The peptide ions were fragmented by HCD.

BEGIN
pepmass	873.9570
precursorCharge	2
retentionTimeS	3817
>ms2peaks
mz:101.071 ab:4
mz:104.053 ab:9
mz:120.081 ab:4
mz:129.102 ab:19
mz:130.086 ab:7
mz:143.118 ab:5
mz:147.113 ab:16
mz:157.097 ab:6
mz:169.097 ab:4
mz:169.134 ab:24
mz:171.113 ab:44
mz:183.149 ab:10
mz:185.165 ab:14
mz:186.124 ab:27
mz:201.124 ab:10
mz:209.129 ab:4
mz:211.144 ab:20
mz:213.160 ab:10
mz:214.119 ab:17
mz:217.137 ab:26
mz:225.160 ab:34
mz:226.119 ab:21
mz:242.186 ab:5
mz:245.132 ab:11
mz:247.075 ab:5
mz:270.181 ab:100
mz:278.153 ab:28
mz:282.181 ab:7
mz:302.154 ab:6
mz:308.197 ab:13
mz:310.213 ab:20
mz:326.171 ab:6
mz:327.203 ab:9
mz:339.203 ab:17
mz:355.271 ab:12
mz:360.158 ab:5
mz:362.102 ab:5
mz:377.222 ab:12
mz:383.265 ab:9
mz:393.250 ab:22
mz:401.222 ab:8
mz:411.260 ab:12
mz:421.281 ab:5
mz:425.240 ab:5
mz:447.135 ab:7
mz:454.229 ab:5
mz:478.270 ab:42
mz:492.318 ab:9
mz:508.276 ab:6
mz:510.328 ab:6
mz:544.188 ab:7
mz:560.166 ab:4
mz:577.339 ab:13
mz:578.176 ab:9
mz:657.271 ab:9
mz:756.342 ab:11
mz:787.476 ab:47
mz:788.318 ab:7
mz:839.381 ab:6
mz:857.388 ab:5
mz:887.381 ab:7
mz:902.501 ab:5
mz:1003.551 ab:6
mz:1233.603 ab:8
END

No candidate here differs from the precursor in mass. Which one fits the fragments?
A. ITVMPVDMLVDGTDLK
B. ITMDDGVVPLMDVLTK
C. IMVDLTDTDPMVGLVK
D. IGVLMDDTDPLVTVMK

Answer: D (IGVLMDDTDPLVTVMK).

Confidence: near certain
Peak identities: 270.181 b3 | 787.476 y7 | 171.113 b2 | 478.270 y4 | 278.153 y2 | 217.137 int LM-CO | 310.213 int PLV | 211.144 int PL | 129.102 y1-H2O | 147.113 y1 | 185.165 int VL-CO | 577.339 y5 | 411.260 int PLVT | 355.271 a4 | 377.222 y3 | 245.132 int LM | 201.124 int VT | 213.160 int VL | 183.149 int PL-CO | 104.053 M immonium | 383.265 b4 | 1233.603 y11 | 401.222 int GVLM | 130.086 y1-NH3 | 447.135 int DDTD | 510.328 int PLVTV | 157.097 int GV | 1003.551 y9 | 326.171 int DPL | 242.186 a3 | 362.102 int MDD | 360.158 int LMD | 143.118 a2 | 425.240 int DPLV | 902.501 y8 | 247.075 int MD